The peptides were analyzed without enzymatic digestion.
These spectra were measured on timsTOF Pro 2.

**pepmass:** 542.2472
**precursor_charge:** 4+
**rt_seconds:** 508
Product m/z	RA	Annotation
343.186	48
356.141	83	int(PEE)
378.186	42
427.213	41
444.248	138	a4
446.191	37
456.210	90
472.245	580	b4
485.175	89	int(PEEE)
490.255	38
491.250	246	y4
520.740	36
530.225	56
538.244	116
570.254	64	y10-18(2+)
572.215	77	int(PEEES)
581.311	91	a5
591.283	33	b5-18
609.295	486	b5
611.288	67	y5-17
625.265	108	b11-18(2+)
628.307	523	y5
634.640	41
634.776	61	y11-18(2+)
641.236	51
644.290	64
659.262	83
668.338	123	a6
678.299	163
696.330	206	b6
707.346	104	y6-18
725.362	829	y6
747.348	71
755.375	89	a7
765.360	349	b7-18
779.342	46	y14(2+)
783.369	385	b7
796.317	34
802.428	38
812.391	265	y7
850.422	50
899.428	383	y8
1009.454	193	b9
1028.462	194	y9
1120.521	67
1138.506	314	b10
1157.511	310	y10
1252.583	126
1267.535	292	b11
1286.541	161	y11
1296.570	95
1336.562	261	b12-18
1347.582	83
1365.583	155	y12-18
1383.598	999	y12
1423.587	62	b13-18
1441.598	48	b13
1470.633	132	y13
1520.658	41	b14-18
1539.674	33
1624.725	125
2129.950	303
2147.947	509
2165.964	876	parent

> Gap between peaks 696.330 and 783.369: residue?
Between the peaks lies a gap of 87.039, matching serine (S), for which the residue mass is 87.032.

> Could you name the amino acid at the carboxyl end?
It is serine (S).

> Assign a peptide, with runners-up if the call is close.
RVSEHSSPEEESSPHQRTS, 99%

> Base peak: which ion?
The signal at m/z 1383.598 is annotated y12: the last 12 residues (PEEESSPHQRTS), charge 1+.